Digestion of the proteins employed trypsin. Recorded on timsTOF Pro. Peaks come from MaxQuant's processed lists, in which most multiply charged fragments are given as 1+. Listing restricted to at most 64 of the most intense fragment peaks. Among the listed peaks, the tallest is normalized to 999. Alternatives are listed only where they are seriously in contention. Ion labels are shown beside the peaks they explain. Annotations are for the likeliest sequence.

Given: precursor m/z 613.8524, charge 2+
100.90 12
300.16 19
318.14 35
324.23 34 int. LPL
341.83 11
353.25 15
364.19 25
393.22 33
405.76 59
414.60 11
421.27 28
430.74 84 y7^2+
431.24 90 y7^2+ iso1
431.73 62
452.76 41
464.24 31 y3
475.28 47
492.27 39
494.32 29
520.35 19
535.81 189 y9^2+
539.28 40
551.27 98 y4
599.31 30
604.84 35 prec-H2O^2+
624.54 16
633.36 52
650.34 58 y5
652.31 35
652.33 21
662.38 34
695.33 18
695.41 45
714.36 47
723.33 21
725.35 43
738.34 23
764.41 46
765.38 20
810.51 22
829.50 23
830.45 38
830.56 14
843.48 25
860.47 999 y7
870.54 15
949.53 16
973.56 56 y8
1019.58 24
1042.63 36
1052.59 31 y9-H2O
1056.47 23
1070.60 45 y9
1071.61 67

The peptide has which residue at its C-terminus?
Lysine, written K.

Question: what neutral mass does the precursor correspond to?
1225.690 Da. Working: subtract the proton mass 1.00728 from the m/z, then multiply by 2.

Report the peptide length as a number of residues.
11 amino acid residues.

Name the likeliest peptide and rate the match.
* GVPLPLVSWMK: 0.99